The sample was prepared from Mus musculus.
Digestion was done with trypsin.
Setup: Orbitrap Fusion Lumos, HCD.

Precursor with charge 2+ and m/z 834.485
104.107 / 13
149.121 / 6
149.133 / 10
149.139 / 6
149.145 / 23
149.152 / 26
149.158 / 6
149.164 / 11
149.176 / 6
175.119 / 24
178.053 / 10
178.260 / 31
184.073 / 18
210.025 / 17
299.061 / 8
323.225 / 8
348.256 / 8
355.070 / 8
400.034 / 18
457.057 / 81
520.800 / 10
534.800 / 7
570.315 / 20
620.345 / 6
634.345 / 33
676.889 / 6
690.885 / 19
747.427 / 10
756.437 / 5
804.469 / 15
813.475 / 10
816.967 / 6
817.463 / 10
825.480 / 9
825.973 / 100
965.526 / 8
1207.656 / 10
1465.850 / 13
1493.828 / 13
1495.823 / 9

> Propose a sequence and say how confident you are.
[TMTpro]-RLENNHAQLLR
Estimated confidence: 0.99

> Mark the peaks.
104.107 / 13 [?]
149.121 / 6 [?]
149.133 / 10 [?]
149.139 / 6 [?]
149.145 / 23 [?]
149.152 / 26 [?]
149.158 / 6 [?]
149.164 / 11 [?]
149.176 / 6 [?]
175.119 / 24 [y1+]
178.053 / 10 [?]
178.260 / 31 [?]
184.073 / 18 [?]
210.025 / 17 [?]
299.061 / 8 [?]
323.225 / 8 [?]
348.256 / 8 [?]
355.070 / 8 [?]
400.034 / 18 [?]
457.057 / 81 [?]
520.800 / 10 [?]
534.800 / 7 [b6++]
570.315 / 20 [b7++]
620.345 / 6 [?]
634.345 / 33 [b8++]
676.889 / 6 [?]
690.885 / 19 [b9++]
747.427 / 10 [b10++]
756.437 / 5 [?]
804.469 / 15 [?]
813.475 / 10 [?]
816.967 / 6 [?]
817.463 / 10 [?]
825.480 / 9 [precursor-H2O++]
825.973 / 100 [precursor-NH3++]
965.526 / 8 [y8+]
1207.656 / 10 [y10+]
1465.850 / 13 [?]
1493.828 / 13 [?]
1495.823 / 9 [?]

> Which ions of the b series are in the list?
b6, b7, b8, b9 and b10.

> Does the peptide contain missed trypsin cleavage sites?
The count is 1, after R1.

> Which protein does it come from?
Caveolae-associated protein 2 (Cavin2, Q63918), residues 141 to 151.

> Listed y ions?
y1, y8 and y10.